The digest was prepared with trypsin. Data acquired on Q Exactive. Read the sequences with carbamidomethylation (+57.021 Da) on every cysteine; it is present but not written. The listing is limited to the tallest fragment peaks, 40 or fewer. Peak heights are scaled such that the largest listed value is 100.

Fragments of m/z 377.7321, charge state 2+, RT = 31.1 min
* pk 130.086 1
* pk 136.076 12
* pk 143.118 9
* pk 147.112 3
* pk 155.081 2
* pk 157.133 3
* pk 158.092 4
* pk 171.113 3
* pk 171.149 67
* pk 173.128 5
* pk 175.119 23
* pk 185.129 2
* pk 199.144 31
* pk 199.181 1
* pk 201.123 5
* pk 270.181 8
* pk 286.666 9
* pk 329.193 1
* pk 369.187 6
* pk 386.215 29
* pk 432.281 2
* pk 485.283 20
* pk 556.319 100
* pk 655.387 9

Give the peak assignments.
- 143.118: int. VA-CO
- 155.081: int. GP
- 158.092: y1-NH3
- 171.113: int. VA
- 171.149: a2
- 175.119: y1
- 199.144: b2
- 270.181: b3
- 329.193: y3
- 369.187: y4-NH3
- 386.215: y4
- 485.283: y5
- 556.319: y6
- 655.387: y7

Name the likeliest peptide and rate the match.
VVAVGPGR
Estimated confidence: 99%

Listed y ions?
y1, y3, y4, y5, y6 and y7.

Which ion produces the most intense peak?
The annotation at m/z 556.319 is y6, which stands for the last 6 residues (AVGPGR), charge 1+.

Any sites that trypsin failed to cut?
No missed cleavages.

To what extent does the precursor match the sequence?
Theory gives m/z 377.7321; the error is then -0.1 ppm.